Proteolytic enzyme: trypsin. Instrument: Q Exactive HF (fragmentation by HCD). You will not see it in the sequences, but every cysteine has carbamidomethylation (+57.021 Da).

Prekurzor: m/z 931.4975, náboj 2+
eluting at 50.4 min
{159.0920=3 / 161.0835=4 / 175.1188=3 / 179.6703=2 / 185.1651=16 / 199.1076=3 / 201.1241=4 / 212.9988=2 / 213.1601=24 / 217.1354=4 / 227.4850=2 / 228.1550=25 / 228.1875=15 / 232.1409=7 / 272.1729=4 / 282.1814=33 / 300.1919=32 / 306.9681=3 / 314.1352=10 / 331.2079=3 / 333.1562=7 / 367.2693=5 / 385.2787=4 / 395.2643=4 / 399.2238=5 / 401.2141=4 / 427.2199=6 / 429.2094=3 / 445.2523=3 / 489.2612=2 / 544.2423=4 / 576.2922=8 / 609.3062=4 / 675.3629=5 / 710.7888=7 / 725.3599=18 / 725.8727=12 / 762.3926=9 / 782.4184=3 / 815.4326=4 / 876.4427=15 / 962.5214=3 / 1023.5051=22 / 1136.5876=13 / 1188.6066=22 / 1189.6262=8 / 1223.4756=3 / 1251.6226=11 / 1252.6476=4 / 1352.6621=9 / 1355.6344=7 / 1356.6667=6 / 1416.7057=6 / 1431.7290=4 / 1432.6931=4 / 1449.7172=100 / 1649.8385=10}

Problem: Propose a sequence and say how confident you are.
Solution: VLSLPTDLFNSVMNVGR
Probability correct: 99%

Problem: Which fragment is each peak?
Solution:
1449.7172	y13
282.1814	b3-H2O
300.1919	b3
213.1601	b2
1023.5051	y9
725.3599	y13^2
185.1651	a2
876.4427	y8
1136.5876	y10
1251.6226	y11
314.1352	int(PTD)
1649.8385	y15
1352.6621	y12
762.3926	y7
576.2922	y5
232.1409	y2
427.2199	int(LPTD)
675.3629	y6
399.2238	int(SLPT)
1432.6931	y13-NH3
395.2643	b4-H2O
201.1241	int(LS)
199.1076	int(PT)
331.2079	y3
445.2523	y4
175.1188	y1

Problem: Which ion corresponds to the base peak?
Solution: The ion observed at m/z 1449.7172 is y13. It represents the last 13 residues (PTDLFNSVMNVGR), charge 1+.

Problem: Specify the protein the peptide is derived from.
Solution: Rhophilin associated tail protein 1 (ROPN1, F6VE27), residues 96 to 112.